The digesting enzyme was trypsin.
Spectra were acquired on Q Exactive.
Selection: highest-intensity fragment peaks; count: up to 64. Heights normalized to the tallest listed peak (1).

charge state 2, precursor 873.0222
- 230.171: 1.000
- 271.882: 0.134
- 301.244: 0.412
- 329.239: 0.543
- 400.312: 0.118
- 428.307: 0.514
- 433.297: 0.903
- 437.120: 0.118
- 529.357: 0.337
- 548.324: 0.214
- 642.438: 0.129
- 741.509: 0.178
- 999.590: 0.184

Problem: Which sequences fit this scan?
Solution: [+229.1629]-VVTIVEEVVDGK[+229.1629] (secure, 99%)

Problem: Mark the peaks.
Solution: 230.17: intact tag | 301.24: a1 | 329.24: b1 | 400.31: a2 | 428.31: b2 | 433.30: y2 | 529.36: b3 | 548.32: y3 | 642.44: b4 | 741.51: b5 | 999.59: b7

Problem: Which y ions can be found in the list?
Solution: y2 and y3.

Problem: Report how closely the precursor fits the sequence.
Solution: Taking 873.0267 as the calculated m/z, the error equals -5.1 ppm.

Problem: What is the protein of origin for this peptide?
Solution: Keratin 92 (krt92, A0A8M1N5Q5), residues 402 to 413 (not unique: other genes encoding it, 3).

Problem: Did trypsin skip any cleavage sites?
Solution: There are none.